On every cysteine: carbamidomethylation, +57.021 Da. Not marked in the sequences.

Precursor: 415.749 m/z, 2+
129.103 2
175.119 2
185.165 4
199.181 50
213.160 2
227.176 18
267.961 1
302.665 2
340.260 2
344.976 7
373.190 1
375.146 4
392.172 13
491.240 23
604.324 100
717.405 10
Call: LILVCGR (very strong)
Mods: only the fixed ones | Elemental formula: C36H67N11O9S | Intensity explained: 96% | Bonds covered: 5 of 6 | Protein: tRNA (guanine-N(1)-)-methyltransferase (trmD, P0A875) | Location: 108-114 | Residues the ladder does not order: C5-G6
Peak identities: 175.119: y1 | 185.165: internal LV-CO | 199.181: a2 | 213.160: internal LV | 227.176: b2 | 302.665: y5(2+) | 340.260: b3 | 373.190: internal LVC | 375.146: y3-NH3 | 392.172: y3 | 491.240: y4 | 604.324: y5 | 717.405: y6

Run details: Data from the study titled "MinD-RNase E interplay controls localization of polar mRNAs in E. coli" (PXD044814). This sample is of Escherichia coli origin. The study asks which proteins localize E. coli mRNAs to the cell poles. Polar transcripts tagged with MS2 binding sites, or an untagged binding-site control, were expressed in a minicell-producing strain. Proteins bound to MS2-GFP were pulled down from purified minicells with anti-GFP and identified by LC-MS/MS. Experimental condition: strain: chi1488 (minicell-producing); material: minicells (cell poles); extract: anti-GFP pull-down of MS2-GFP-bound RNA, on-bead tryptic digest. Enzymatic digestion was performed using trypsin. What were the spectra measured on? Q Exactive Plus. Charge deconvolution was applied to those fragments whose charge was readable.